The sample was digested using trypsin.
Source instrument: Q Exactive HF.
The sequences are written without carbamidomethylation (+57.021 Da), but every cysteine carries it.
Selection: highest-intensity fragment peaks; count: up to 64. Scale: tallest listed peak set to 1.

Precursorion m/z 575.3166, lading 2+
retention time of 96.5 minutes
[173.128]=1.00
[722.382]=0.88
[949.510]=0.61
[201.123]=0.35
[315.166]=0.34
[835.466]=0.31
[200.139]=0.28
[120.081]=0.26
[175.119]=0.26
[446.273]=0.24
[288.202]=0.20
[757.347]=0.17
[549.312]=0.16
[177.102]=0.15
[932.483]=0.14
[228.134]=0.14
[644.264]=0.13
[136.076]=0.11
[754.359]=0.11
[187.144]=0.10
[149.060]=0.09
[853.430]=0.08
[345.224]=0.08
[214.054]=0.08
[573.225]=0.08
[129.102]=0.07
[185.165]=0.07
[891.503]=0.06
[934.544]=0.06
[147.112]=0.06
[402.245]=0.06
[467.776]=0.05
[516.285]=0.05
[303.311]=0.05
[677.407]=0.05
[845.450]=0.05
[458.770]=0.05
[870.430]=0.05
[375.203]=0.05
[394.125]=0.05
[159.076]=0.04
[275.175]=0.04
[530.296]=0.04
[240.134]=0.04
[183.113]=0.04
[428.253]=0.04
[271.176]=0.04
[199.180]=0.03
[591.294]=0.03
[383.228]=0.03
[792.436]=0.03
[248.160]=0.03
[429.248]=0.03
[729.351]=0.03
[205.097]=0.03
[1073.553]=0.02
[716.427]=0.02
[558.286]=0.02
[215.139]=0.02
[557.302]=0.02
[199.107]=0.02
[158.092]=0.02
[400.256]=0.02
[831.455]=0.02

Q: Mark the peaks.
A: [(175.119, "y(1)"), (288.202, "y(2)"), (345.224, "y(3)"), (446.273, "y(4)"), (722.382, "y(6)"), (835.466, "y(7)"), (949.510, "y(8)"), (201.123, "b(2)"), (315.166, "b(3)"), (428.253, "b(4)"), (158.092, "y(1)-NH3"), (271.176, "y(2)-NH3"), (429.248, "y(4)-NH3"), (932.483, "y(8)-NH3"), (183.113, "b(2)-H2O"), (557.302, "b(5)-H2O"), (558.286, "b(5)-NH3"), (173.128, "a(2)"), (400.256, "a(4)"), (159.076, "TG internal"), (200.139, "LN-CO internal"), (228.134, "LN internal"), (375.203, "NLF internal"), (120.081, "immonium F")]

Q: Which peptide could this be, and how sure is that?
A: SLNLFETGIR
Conf.: 99%
Other contenders: none close

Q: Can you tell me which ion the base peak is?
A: The peak at m/z 173.128 belongs to a(2), i.e. the first 2 residues (SL), charge 1+, minus CO.

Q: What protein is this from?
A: Vitellogenin (AWC38_SpisGene2954, A0A2B4SSW5), residues 540 to 549.